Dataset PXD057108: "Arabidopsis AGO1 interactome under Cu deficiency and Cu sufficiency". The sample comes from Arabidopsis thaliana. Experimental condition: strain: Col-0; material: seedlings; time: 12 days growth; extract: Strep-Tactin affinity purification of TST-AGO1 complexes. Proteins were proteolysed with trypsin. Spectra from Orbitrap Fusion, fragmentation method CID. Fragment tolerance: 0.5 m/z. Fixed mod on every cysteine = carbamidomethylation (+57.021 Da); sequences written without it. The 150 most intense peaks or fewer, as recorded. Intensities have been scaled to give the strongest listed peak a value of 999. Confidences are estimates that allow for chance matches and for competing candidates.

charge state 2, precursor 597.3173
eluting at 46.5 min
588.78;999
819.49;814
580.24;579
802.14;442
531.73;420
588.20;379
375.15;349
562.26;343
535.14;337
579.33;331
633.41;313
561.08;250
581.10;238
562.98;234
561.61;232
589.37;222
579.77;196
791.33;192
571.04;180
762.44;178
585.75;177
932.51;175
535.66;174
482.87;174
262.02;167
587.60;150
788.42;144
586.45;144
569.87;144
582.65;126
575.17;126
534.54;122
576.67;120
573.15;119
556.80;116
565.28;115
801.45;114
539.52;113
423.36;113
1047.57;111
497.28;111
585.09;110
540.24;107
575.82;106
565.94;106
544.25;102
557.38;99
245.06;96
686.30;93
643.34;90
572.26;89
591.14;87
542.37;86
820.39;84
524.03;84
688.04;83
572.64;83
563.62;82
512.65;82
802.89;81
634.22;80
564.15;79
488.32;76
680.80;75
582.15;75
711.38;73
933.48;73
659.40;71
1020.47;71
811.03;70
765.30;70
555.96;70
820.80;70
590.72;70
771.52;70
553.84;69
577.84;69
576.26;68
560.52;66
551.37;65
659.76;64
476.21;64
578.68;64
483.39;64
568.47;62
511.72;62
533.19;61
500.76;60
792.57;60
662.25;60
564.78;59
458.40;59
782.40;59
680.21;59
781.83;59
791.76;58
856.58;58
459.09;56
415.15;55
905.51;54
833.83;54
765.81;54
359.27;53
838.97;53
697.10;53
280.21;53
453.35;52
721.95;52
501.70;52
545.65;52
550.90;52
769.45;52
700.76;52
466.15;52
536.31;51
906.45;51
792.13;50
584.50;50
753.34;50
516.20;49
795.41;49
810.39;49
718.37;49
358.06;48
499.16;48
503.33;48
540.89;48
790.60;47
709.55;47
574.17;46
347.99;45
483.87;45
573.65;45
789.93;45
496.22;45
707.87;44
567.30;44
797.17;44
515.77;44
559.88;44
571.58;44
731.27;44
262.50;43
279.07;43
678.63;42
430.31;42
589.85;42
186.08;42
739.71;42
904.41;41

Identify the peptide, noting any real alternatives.
M[+15.9949]NLGEPIYLK (almost certain)

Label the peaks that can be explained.
ion	m/z
b2-NH3+	245.06
b2+	262.02
b3-NH3+	358.06
b3+	375.15
b4-NH3+	415.15
y3+	423.36
y9++	524.03
b5-NH3+	544.25
parent-H2O++	588.78
y5+	633.41
y5+ M+1	634.22
b7-H2O+	753.34
y6+	762.44
y7-H2O+	801.45
y7+	819.49
y7+ M+1	820.39
y8+	932.51
y8+ M+1	933.48
b9+	1047.57

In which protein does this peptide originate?
Peroxisomal ATPase PEX1 (PEX1, Q9FNP1), residues 532 to 541; it is shared, with other genes numbering 3.

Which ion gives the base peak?
The ion at m/z 588.78 is parent-H2O++, corresponding to the whole peptide after loss of water.

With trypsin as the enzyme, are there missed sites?
Missed sites: 0.

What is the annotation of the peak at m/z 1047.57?
The ion b9+ gives the peak at m/z 1047.57; it corresponds to the first 9 residues (MNLGEPIYL), charge 1+.